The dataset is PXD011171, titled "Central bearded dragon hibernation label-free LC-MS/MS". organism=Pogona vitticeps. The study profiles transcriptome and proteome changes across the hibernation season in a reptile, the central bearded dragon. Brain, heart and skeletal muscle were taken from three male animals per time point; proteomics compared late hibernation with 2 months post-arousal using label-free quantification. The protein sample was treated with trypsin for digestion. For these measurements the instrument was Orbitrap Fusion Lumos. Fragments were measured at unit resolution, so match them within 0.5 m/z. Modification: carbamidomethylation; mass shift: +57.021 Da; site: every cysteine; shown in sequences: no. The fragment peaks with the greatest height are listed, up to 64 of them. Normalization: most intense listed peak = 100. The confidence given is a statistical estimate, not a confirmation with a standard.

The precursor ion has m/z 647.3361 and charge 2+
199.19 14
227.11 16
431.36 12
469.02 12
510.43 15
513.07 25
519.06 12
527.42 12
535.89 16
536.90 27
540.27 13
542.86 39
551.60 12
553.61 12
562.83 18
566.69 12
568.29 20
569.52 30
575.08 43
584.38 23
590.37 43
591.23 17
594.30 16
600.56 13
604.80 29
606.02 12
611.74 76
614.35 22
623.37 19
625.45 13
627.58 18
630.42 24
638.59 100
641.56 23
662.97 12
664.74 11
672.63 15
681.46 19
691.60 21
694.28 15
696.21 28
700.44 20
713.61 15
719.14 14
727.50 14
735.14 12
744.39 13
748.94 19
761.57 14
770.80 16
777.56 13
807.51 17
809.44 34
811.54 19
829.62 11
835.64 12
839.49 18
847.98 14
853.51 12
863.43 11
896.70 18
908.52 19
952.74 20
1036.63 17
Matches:
1. QEQVQLHQQR	99%
Modified residues: none; Monoisotopic mass: 1292.6585 Da; Matched intensity: 19%; Cleavages seen: 6 of 9; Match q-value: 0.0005; Taxon: Pogona vitticeps; Observed mass: 1292.658 Da
Ion assignments:
  431.36 y3+
  519.06 y8++
  568.29 y4+
  638.59 parent-H2O++
  681.46 y5+
  809.44 y6+
  863.43 b7+
  908.52 y7+
  1036.63 y8+